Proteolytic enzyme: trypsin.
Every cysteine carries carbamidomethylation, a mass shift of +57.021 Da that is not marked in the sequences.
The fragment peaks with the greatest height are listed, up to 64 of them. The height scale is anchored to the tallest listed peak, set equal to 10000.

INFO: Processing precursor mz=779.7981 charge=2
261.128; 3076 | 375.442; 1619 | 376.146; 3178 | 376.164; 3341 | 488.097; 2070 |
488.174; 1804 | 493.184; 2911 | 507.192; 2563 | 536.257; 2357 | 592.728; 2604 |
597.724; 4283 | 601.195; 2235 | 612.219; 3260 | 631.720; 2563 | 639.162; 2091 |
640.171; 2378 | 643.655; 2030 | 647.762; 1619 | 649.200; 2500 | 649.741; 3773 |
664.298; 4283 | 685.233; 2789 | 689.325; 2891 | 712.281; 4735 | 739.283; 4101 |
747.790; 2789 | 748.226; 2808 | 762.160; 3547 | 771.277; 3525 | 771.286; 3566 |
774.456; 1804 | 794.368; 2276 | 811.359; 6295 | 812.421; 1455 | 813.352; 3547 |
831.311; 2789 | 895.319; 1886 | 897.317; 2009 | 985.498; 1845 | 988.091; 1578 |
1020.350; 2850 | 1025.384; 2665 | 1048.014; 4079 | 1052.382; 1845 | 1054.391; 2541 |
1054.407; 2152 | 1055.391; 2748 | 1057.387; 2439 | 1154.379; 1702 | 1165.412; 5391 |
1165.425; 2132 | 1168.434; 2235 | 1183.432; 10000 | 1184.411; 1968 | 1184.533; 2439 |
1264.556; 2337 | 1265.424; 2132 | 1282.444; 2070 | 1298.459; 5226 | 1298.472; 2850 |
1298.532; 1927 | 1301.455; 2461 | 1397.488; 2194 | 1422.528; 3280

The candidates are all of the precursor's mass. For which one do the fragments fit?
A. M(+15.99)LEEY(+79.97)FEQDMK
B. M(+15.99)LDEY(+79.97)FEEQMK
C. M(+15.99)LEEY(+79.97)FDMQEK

Answer: B (M(+15.99)LDEY(+79.97)FEEQMK).

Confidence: very strong, 99%
Peaks accounted for: 261.128 b2+ | 376.146 b3+ | 649.741 y9++ | 664.298 y5+ | 747.790 parent-CH4SO++ | 748.226 b5+ | 771.286 parent-NH3++ | 811.359 y6+ | 1054.391 y7+ | 1055.391 y7+ 13C | 1165.425 y8-H2O+ | 1183.432 y8+ | 1298.459 y9+